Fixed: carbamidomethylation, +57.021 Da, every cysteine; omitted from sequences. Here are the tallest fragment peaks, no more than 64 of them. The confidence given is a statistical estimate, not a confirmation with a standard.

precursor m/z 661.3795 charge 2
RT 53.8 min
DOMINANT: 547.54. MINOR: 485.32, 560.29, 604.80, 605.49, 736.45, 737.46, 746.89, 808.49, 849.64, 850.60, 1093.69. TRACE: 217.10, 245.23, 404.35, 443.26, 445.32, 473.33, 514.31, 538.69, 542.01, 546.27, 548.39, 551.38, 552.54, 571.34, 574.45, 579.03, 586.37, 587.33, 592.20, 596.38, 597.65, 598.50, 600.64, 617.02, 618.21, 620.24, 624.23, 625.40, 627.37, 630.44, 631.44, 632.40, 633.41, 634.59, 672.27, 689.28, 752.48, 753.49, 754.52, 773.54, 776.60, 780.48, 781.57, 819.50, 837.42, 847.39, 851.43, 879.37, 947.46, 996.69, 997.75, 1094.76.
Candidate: IDPFISFNLKK, confident, 99%
Modifications: none | Molecular formula: C64H100N14O16 | Calculated monoisotopic mass: 1320.7442 Da | Intensity explained: 61% | Backbone bonds with an ion: 5 of 10 | Protein match: Membrane protein PTM1 (PTM1, P32857)
Fragment assignments: 547.54 [y9++] | 736.45 [y6+] | 849.64 [y7+] | 604.80 [y10++] | 485.32 [y4-NH3+] | 850.60 [y7+ isotope] | 1093.69 [y9+] | 737.46 [y6+ isotope] | 586.37 [b5+] | 996.69 [y8+] | 473.33 [b4+] | 1094.76 [y9+ isotope] | 997.75 [y8+ isotope] | 587.33 [b5+ isotope]

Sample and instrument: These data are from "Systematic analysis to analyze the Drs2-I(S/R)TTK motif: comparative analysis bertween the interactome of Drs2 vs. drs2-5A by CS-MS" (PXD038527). Sampled organism(s): Saccharomyces cerevisiae. Sample details: material: cells; treatment: DSSO crosslinking 2.5 mM; extract: GFP-Trap pull-down. Proteins were digested with trypsin. How were the spectra acquired? On LTQ Orbitrap Velos, using CID. Low-resolution MS/MS; allow 0.5 m/z on fragment masses.